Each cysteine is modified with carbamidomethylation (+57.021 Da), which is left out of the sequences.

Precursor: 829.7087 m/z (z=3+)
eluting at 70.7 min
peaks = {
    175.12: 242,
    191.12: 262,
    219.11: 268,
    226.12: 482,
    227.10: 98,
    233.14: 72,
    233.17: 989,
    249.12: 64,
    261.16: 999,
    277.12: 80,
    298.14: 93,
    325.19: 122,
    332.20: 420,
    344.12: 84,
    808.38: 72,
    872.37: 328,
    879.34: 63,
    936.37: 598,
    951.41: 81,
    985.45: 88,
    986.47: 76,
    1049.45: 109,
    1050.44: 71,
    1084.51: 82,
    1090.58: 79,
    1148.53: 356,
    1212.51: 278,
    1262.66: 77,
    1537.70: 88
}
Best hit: IFAFENGGDPQVYIGSADM(+15.99)M(+15.99)HR (confidence 90%)
Molecular formula: C108H159N29O35S2
Bond coverage: 8 of 21
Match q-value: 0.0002
Precursor neutral mass: 2486.104 Da
Order not fixed by the main ion series: I1-F2, F4-D9, P10-V12, S16-H21
Peak annotations:
175.12,y1
191.12,internal FA-CO
219.11,internal FA
226.12,internal PQ
233.17,a2
249.12,internal FE-CO
261.16,b2
277.12,internal FE
325.19,internal PQV
332.20,b3
344.12,internal NGGD
872.37,y8-CH4SO
879.34,y7
936.37,y8
951.41,b9
985.45,y9-CH4SO
1049.45,y9
1212.51,y10

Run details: This one is from Microbacterium sp. Sample details: strain: HG3. For digestion, trypsin was used. The spectra were recorded on Q Exactive HF.